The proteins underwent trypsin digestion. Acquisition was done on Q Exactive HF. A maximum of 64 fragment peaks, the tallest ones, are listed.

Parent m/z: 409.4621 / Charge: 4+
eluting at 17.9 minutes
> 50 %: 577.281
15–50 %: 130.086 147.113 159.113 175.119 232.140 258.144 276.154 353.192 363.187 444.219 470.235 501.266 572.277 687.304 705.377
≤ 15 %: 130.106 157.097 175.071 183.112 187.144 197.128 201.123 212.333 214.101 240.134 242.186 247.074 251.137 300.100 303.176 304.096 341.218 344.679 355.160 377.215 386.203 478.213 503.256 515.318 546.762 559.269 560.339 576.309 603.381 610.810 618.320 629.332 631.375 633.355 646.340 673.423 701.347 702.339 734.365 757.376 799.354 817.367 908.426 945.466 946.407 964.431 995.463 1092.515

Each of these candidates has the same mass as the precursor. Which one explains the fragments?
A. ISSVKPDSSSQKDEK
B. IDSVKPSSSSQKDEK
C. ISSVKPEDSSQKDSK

Answer: B
Match counts for b and y ions: 6 for A, 8 for B and 4 for C.

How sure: 98%
Identified fragments: 147.113 = y(1); 276.154 = y(2); 734.365 = y(6); 908.426 = y(8); 995.463 = y(9); 1092.515 = y(10); 546.762 = y(10)++; 610.810 = y(11)++; 130.086 = y(1)-NH3; 258.144 = y(2)-H2O; 501.266 = y(4)-H2O; 251.137 = y(4)-H2O++; 201.123 = a(2)
Apparently also in the isolation window: MDGAPDGR (2+, m/z 409.68): 175.119 = y(1); 232.140 = y(2); 247.074 = b(2); 304.096 = b(3); 444.219 = y(4); 572.277 = y(6); 687.304 = y(7)